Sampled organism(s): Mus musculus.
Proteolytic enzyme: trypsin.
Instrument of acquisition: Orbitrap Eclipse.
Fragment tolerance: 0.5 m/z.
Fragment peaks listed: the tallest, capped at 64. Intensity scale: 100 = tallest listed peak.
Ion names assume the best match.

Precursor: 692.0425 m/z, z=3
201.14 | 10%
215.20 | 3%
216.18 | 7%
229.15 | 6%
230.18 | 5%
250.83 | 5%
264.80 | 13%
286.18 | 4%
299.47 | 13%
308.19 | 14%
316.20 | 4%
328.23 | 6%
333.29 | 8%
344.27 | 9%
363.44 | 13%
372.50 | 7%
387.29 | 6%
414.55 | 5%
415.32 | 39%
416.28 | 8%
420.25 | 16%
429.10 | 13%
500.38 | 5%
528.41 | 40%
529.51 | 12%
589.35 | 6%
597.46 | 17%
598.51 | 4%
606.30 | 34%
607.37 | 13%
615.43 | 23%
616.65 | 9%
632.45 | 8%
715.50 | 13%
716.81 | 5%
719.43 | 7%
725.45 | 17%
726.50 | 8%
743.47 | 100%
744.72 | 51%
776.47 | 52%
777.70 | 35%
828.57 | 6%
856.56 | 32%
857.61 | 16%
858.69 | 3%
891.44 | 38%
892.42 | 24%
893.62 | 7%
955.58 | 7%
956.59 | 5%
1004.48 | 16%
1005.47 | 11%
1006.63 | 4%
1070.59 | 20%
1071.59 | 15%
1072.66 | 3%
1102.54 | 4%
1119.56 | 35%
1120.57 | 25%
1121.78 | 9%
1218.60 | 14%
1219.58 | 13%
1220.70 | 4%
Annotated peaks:
ion	m/z
y3 +GTR	333.29
y4 +S	420.25
y5 +W	606.30
y6 +I	719.43
y7 +G	776.47
y8 +D	891.44
y9 +I	1004.48
y10 +D	1119.56
y11 +V	1218.60
b1 +[TMT6plex]-N	344.27
b2 +A	415.32
b3 +L	528.41
b3^2	264.80
b4 +S	615.43
b4^2	308.19
b5 +Q	743.47
b6 +I	856.56
b7 +V	955.58
b8 +D	1070.59
y5-NH3	589.35
y10-NH3	1102.54
b4-H2O	597.46
b5-H2O	725.45
a2	387.29
a3	500.38
a5	715.50
b2 isotope	416.28
b3 isotope	529.51
b4-H2O isotope	598.51
y5 isotope	607.37
b5-H2O isotope	726.50
b6 isotope	857.61
y8 isotope	892.42
b7 isotope	956.59
y9 isotope	1005.47
b8 isotope	1071.59
y10 isotope	1120.57
y11 isotope	1219.58
Possible identities:
- [TMT6plex]-NALSQIVDIDGIWSGTR, 99%
Chemical formula: C88[13C]4H149N24[15N]O29 | Bonds covered: 14 of 16 | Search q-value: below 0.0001 | From protein: Inactive pancreatic lipase-related protein 1 (Pnliprp1, Q5BKQ4) | Protein positions: 258-274 | Precursor neutral mass: 2073.106 Da | Order taken from the database: G15-R17